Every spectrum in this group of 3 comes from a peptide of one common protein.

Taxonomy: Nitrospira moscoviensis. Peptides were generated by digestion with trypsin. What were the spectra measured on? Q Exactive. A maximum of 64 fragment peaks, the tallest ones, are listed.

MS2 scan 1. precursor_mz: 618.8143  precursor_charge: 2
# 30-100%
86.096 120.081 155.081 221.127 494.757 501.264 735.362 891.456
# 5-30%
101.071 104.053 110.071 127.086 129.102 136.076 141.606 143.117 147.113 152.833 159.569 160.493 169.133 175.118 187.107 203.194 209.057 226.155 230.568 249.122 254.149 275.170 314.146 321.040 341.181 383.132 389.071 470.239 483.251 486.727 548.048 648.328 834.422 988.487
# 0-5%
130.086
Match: TFPGVSFPEGAK
Probability: 99%
Other candidates: none
Annotation: 221.127 [a2]; 155.081 [internal PG]; 501.264 [y5]; 735.362 [y7]; 120.081 [F immonium]; 891.456 [y9]; 494.757 [y10^2]; 254.149 [internal PGV]; 275.170 [y3]; 129.102 [y1-18]; 988.487 [y10]; 648.328 [y6]; 249.122 [b2]; 834.422 [y8]; 147.113 [y1]; 127.086 [internal PG-28]; 341.181 [internal PGVS]; 187.107 [internal VS]; 483.251 [y5-18]; 130.086 [y1-17]

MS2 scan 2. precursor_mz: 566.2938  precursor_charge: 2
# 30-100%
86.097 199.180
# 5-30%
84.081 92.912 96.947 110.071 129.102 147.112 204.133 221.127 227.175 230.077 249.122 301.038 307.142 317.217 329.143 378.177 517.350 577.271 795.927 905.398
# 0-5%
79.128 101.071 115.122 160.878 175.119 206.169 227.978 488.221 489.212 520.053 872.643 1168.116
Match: LLDNVAQAC[Carbamidomethyl]K
Probability: 99%
Other candidates: none
Annotation: 86.097 [L/I immonium]; 199.180 [a2]; 129.102 [y1-18]; 577.271 [y5]; 84.081 [K-17 immonium]; 905.398 [y8]; 227.175 [b2]; 147.112 [y1]; 329.143 [internal DNV]; 307.142 [y2]; 230.077 [internal DN]; 378.177 [y3]; 489.212 [y4-17]; 101.071 [Q immonium]

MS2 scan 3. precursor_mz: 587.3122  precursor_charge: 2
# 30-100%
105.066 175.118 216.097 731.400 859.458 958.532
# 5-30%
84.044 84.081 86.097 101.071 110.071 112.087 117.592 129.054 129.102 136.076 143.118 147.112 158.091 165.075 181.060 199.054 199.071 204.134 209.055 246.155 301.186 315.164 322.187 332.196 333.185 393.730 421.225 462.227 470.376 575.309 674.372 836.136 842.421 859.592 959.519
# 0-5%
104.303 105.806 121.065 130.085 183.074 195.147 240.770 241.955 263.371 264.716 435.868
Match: SQVQGVLEASR
Probability: 99%
Other candidates: none
Annotation: 216.097 [b2]; 731.400 [y7]; 958.532 [y9]; 859.458 [y8]; 175.118 [y1]; 575.309 [y5]; 86.097 [L/I immonium]; 842.421 [y8-17]; 199.071 [b2-17]; 333.185 [y3]; 315.164 [b3]; 101.071 [Q immonium]; 674.372 [y6]; 112.087 [R-17 immonium]; 462.227 [y4]; 84.044 [E-18 immonium]; 421.225 [y8-18^2]; 158.091 [y1-17]

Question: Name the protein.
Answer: Isoleucine--tRNA ligase (ileS, A0A0K2G8W7).

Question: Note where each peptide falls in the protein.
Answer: TFPGVSFPEGAK (225-236), LLDNVAQACK (280-289), SQVQGVLEASR (834-844).

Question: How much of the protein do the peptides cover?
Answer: covered=33; length=937 residues; coverage=4%